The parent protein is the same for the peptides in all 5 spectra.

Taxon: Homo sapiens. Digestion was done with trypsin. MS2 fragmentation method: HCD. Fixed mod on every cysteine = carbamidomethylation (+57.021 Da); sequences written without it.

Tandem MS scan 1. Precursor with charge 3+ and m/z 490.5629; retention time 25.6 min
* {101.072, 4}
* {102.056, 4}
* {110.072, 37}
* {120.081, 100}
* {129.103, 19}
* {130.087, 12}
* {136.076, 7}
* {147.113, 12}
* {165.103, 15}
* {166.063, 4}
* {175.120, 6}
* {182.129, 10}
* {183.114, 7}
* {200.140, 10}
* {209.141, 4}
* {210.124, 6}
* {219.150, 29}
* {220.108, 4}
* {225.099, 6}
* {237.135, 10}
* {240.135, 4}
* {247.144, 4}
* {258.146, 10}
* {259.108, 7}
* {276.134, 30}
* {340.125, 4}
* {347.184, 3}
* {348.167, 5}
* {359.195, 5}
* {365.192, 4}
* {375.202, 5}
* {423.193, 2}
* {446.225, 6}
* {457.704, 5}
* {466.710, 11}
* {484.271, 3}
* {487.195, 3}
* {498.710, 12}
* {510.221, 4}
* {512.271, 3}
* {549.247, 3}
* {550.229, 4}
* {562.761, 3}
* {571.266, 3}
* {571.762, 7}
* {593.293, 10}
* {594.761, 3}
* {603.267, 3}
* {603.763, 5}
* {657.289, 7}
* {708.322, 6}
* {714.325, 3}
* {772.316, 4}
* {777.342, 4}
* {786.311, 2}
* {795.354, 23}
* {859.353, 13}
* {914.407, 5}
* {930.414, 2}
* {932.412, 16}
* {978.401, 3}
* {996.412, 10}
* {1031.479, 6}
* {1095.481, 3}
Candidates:
#1 VFQVHSDFSM[Oxidation]EK - 0.99
Labelled peaks:
* {101.072, 4} <Imm-Q>
* {102.056, 4} <Imm-E>
* {110.072, 37} <Imm-H>
* {120.081, 100} <Imm-F>
* {129.103, 19} <y1-H2O>
* {130.087, 12} <y1-NH3>
* {136.076, 7} <?>
* {147.113, 12} <y1>
* {165.103, 15} <?>
* {166.063, 4} <?>
* {175.120, 6} <?>
* {182.129, 10} <?>
* {183.114, 7} <?>
* {200.140, 10} <?>
* {209.141, 4} <int VH-CO>
* {210.124, 6} <?>
* {219.150, 29} <a2>
* {220.108, 4} <?>
* {225.099, 6} <int HS>
* {237.135, 10} <int VH>
* {240.135, 4} <?>
* {247.144, 4} <b2>
* {258.146, 10} <y2-H2O>
* {259.108, 7} <?>
* {276.134, 30} <int FQ>
* {340.125, 4} <int HSD>
* {347.184, 3} <?>
* {348.167, 5} <?>
* {359.195, 5} <y3-CH4SO>
* {365.192, 4} <int QVH>
* {375.202, 5} <b3>
* {423.193, 2} <y3>
* {446.225, 6} <y4-CH4SO>
* {457.704, 5} <?>
* {466.710, 11} <y8-CH4SO^2+>
* {484.271, 3} <?>
* {487.195, 3} <int HSDF>
* {498.710, 12} <y8^2+>
* {510.221, 4} <y4>
* {512.271, 3} <?>
* {549.247, 3} <?>
* {550.229, 4} <?>
* {562.761, 3} <?>
* {571.266, 3} <?>
* {571.762, 7} <?>
* {593.293, 10} <y5-CH4SO>
* {594.761, 3} <?>
* {603.267, 3} <y10-H2O^2+>
* {603.763, 5} <y10-NH3^2+>
* {657.289, 7} <y5>
* {708.322, 6} <y6-CH4SO>
* {714.325, 3} <?>
* {772.316, 4} <y6>
* {777.342, 4} <?>
* {786.311, 2} <?>
* {795.354, 23} <y7-CH4SO>
* {859.353, 13} <y7>
* {914.407, 5} <?>
* {930.414, 2} <?>
* {932.412, 16} <y8-CH4SO>
* {978.401, 3} <y8-H2O>
* {996.412, 10} <y8>
* {1031.479, 6} <y9-CH4SO>
* {1095.481, 3} <y9>

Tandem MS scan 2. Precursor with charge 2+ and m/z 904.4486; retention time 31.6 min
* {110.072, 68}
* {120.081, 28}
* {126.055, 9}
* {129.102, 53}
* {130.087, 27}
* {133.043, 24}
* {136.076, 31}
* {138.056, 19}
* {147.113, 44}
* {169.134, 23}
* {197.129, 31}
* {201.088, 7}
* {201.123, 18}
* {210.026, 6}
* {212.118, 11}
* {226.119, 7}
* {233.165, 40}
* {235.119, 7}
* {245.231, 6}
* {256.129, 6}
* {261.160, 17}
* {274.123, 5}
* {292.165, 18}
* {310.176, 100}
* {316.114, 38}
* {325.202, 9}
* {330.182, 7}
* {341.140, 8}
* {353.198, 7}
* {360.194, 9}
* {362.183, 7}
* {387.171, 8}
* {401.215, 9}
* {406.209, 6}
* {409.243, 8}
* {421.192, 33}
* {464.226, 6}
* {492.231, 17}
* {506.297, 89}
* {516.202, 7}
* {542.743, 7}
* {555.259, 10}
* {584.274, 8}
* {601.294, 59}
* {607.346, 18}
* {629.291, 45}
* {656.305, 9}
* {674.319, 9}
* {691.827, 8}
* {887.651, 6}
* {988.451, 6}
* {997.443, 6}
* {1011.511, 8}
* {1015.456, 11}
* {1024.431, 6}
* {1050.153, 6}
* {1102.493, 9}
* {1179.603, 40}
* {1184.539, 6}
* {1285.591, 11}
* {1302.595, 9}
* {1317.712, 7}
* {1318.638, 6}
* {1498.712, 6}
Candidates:
#1 FICAHPASMSVTPVYK - 0.99
Labelled peaks:
* {110.072, 68} <Imm-H>
* {120.081, 28} <Imm-F>
* {126.055, 9} <?>
* {129.102, 53} <y1-H2O>
* {130.087, 27} <y1-NH3>
* {133.043, 24} <Imm-C(cam)>
* {136.076, 31} <Imm-Y>
* {138.056, 19} <?>
* {147.113, 44} <y1>
* {169.134, 23} <int PV-CO>
* {197.129, 31} <int PV>
* {201.088, 7} <?>
* {201.123, 18} <int VT>
* {210.026, 6} <?>
* {212.118, 11} <?>
* {226.119, 7} <?>
* {233.165, 40} <a2>
* {235.119, 7} <int HP>
* {245.231, 6} <?>
* {256.129, 6} <int PAS>
* {261.160, 17} <b2>
* {274.123, 5} <int IC>
* {292.165, 18} <y2-H2O>
* {310.176, 100} <y2>
* {316.114, 38} <?>
* {325.202, 9} <?>
* {330.182, 7} <?>
* {341.140, 8} <?>
* {353.198, 7} <?>
* {360.194, 9} <int PVY>
* {362.183, 7} <?>
* {387.171, 8} <int PASM>
* {401.215, 9} <?>
* {406.209, 6} <?>
* {409.243, 8} <y3>
* {421.192, 33} <b3>
* {464.226, 6} <?>
* {492.231, 17} <b4>
* {506.297, 89} <y4>
* {516.202, 7} <?>
* {542.743, 7} <b10-H2O^2+>
* {555.259, 10} <?>
* {584.274, 8} <?>
* {601.294, 59} <a5>
* {607.346, 18} <y5>
* {629.291, 45} <b5>
* {656.305, 9} <?>
* {674.319, 9} <?>
* {691.827, 8} <?>
* {887.651, 6} <?>
* {988.451, 6} <?>
* {997.443, 6} <b9-H2O>
* {1011.511, 8} <y9>
* {1015.456, 11} <b9>
* {1024.431, 6} <?>
* {1050.153, 6} <?>
* {1102.493, 9} <b10>
* {1179.603, 40} <y11>
* {1184.539, 6} <?>
* {1285.591, 11} <?>
* {1302.595, 9} <b12>
* {1317.712, 7} <?>
* {1318.638, 6} <?>
* {1498.712, 6} <b14>

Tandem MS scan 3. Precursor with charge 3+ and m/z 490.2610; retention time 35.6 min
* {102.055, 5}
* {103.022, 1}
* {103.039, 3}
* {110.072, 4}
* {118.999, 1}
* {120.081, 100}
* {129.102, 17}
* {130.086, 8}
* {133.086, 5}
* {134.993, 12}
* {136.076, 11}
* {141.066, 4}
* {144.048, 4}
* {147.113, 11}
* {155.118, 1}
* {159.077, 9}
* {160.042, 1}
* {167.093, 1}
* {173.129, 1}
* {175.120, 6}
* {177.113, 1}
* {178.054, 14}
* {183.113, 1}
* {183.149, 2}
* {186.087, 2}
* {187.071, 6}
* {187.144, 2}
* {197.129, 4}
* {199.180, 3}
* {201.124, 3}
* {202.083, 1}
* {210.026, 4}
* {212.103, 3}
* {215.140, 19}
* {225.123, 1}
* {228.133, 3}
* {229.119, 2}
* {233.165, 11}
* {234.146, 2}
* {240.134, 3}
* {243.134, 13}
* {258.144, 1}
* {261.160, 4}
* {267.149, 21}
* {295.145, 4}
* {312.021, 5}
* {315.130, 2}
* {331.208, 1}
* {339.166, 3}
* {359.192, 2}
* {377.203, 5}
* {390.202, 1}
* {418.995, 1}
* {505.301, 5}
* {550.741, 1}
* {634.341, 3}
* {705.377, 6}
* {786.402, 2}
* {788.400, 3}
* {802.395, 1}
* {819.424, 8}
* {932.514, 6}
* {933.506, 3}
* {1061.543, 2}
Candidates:
#1 FFLELNAEKTEK - 0.99
Labelled peaks:
* {102.055, 5} <Imm-E>
* {103.022, 1} <?>
* {103.039, 3} <?>
* {110.072, 4} <?>
* {118.999, 1} <?>
* {120.081, 100} <Imm-F>
* {129.102, 17} <y1-H2O>
* {130.086, 8} <y1-NH3>
* {133.086, 5} <?>
* {134.993, 12} <?>
* {136.076, 11} <?>
* {141.066, 4} <?>
* {144.048, 4} <?>
* {147.113, 11} <y1>
* {155.118, 1} <?>
* {159.077, 9} <?>
* {160.042, 1} <?>
* {167.093, 1} <?>
* {173.129, 1} <?>
* {175.120, 6} <?>
* {177.113, 1} <?>
* {178.054, 14} <?>
* {183.113, 1} <?>
* {183.149, 2} <?>
* {186.087, 2} <int NA>
* {187.071, 6} <?>
* {187.144, 2} <?>
* {197.129, 4} <?>
* {199.180, 3} <?>
* {201.124, 3} <?>
* {202.083, 1} <?>
* {210.026, 4} <?>
* {212.103, 3} <?>
* {215.140, 19} <int LE-CO>
* {225.123, 1} <int LE-H2O>
* {228.133, 3} <int LN>
* {229.119, 2} <?>
* {233.165, 11} <int FL-CO>
* {234.146, 2} <?>
* {240.134, 3} <?>
* {243.134, 13} <int LE>
* {258.144, 1} <y2-H2O>
* {261.160, 4} <int FL>
* {267.149, 21} <a2>
* {295.145, 4} <b2>
* {312.021, 5} <?>
* {315.130, 2} <int NAE>
* {331.208, 1} <?>
* {339.166, 3} <?>
* {359.192, 2} <y3-H2O>
* {377.203, 5} <y3>
* {390.202, 1} <int FLE>
* {418.995, 1} <?>
* {505.301, 5} <y4>
* {550.741, 1} <?>
* {634.341, 3} <y5>
* {705.377, 6} <y6>
* {786.402, 2} <?>
* {788.400, 3} <?>
* {802.395, 1} <y7-NH3>
* {819.424, 8} <y7>
* {932.514, 6} <y8>
* {933.506, 3} <?>
* {1061.543, 2} <y9>

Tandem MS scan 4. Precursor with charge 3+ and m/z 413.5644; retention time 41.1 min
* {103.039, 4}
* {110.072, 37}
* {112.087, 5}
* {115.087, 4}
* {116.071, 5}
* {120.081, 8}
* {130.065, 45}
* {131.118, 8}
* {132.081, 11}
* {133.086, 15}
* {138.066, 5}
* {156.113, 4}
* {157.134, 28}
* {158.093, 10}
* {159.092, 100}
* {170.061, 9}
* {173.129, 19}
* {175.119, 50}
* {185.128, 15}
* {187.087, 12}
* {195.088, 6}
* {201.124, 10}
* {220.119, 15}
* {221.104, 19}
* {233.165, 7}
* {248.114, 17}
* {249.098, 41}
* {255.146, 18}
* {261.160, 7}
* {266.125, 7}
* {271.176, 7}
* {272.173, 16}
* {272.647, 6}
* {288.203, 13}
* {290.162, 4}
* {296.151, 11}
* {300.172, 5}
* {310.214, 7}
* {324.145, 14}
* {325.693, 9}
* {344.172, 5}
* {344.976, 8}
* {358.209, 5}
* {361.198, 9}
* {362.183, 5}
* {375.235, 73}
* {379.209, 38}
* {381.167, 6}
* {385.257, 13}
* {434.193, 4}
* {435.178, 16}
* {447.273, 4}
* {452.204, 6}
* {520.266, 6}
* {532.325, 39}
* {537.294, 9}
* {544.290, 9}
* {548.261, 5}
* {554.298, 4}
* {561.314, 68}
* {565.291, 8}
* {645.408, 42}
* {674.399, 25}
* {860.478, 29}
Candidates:
#1 LQHWLWSIR - 0.99
Labelled peaks:
* {103.039, 4} <?>
* {110.072, 37} <Imm-H>
* {112.087, 5} <Imm-R-NH3>
* {115.087, 4} <?>
* {116.071, 5} <?>
* {120.081, 8} <?>
* {130.065, 45} <?>
* {131.118, 8} <?>
* {132.081, 11} <?>
* {133.086, 15} <?>
* {138.066, 5} <?>
* {156.113, 4} <?>
* {157.134, 28} <?>
* {158.093, 10} <y1-NH3>
* {159.092, 100} <Imm-W>
* {170.061, 9} <?>
* {173.129, 19} <int SI-CO>
* {175.119, 50} <y1>
* {185.128, 15} <?>
* {187.087, 12} <?>
* {195.088, 6} <?>
* {201.124, 10} <int SI>
* {220.119, 15} <?>
* {221.104, 19} <?>
* {233.165, 7} <?>
* {248.114, 17} <?>
* {249.098, 41} <?>
* {255.146, 18} <?>
* {261.160, 7} <?>
* {266.125, 7} <int QH>
* {271.176, 7} <y2-NH3>
* {272.173, 16} <?>
* {272.647, 6} <y4-NH3^2+>
* {288.203, 13} <y2>
* {290.162, 4} <?>
* {296.151, 11} <int HW-CO>
* {300.172, 5} <int WL>
* {310.214, 7} <?>
* {324.145, 14} <int HW>
* {325.693, 9} <?>
* {344.172, 5} <?>
* {344.976, 8} <?>
* {358.209, 5} <y3-NH3>
* {361.198, 9} <b3-H2O>
* {362.183, 5} <b3-NH3>
* {375.235, 73} <y3>
* {379.209, 38} <b3>
* {381.167, 6} <?>
* {385.257, 13} <?>
* {434.193, 4} <?>
* {435.178, 16} <?>
* {447.273, 4} <?>
* {452.204, 6} <int QHW>
* {520.266, 6} <?>
* {532.325, 39} <?>
* {537.294, 9} <a4>
* {544.290, 9} <y4-NH3>
* {548.261, 5} <b4-NH3>
* {554.298, 4} <y8-H2O^2+>
* {561.314, 68} <y4>
* {565.291, 8} <b4>
* {645.408, 42} <?>
* {674.399, 25} <y5>
* {860.478, 29} <y6>

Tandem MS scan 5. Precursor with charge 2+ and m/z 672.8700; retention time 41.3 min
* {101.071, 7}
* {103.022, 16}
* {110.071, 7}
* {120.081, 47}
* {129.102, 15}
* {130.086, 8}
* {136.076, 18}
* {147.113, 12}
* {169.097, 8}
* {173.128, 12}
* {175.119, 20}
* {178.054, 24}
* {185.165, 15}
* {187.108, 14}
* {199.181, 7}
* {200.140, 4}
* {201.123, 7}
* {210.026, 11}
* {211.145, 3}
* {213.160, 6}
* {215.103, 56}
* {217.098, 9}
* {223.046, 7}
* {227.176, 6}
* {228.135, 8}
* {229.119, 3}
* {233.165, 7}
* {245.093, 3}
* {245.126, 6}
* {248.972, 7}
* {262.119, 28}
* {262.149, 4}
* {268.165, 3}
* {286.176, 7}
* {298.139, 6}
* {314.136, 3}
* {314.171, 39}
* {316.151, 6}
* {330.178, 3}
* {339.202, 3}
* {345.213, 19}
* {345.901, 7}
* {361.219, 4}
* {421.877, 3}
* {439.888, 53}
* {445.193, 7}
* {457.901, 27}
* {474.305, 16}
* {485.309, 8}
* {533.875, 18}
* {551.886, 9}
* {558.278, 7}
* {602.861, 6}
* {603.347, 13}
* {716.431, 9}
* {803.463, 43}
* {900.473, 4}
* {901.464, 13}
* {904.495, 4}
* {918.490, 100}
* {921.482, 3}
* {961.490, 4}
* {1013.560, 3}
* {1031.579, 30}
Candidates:
#1 VDVIN[Deamidated]SIEIVSR - 0.99
Labelled peaks:
* {101.071, 7} <?>
* {103.022, 16} <?>
* {110.071, 7} <?>
* {120.081, 47} <?>
* {129.102, 15} <?>
* {130.086, 8} <?>
* {136.076, 18} <?>
* {147.113, 12} <?>
* {169.097, 8} <?>
* {173.128, 12} <int SI-CO>
* {175.119, 20} <y1>
* {178.054, 24} <?>
* {185.165, 15} <int VI-CO>
* {187.108, 14} <a2>
* {199.181, 7} <?>
* {200.140, 4} <?>
* {201.123, 7} <int SI>
* {210.026, 11} <?>
* {211.145, 3} <?>
* {213.160, 6} <int VI>
* {215.103, 56} <b2>
* {217.098, 9} <?>
* {223.046, 7} <?>
* {227.176, 6} <?>
* {228.135, 8} <?>
* {229.119, 3} <int IN[Deamidated]>
* {233.165, 7} <?>
* {245.093, 3} <?>
* {245.126, 6} <y2-NH3>
* {248.972, 7} <?>
* {262.119, 28} <?>
* {262.149, 4} <y2>
* {268.165, 3} <?>
* {286.176, 7} <a3>
* {298.139, 6} <int IN[Deamidated]S-H2O>
* {314.136, 3} <?>
* {314.171, 39} <b3>
* {316.151, 6} <int IN[Deamidated]S>
* {330.178, 3} <?>
* {339.202, 3} <?>
* {345.213, 19} <?>
* {345.901, 7} <?>
* {361.219, 4} <y3>
* {421.877, 3} <?>
* {439.888, 53} <?>
* {445.193, 7} <int N[Deamidated]SIE>
* {457.901, 27} <?>
* {474.305, 16} <y4>
* {485.309, 8} <?>
* {533.875, 18} <?>
* {551.886, 9} <?>
* {558.278, 7} <?>
* {602.861, 6} <?>
* {603.347, 13} <y5>
* {716.431, 9} <y6>
* {803.463, 43} <y7>
* {900.473, 4} <y8-H2O>
* {901.464, 13} <y8-NH3>
* {904.495, 4} <?>
* {918.490, 100} <y8>
* {921.482, 3} <?>
* {961.490, 4} <?>
* {1013.560, 3} <y9-H2O>
* {1031.579, 30} <y9>

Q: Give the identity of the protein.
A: Nuclear pore membrane glycoprotein 210-like (NUP210L, Q5VU65).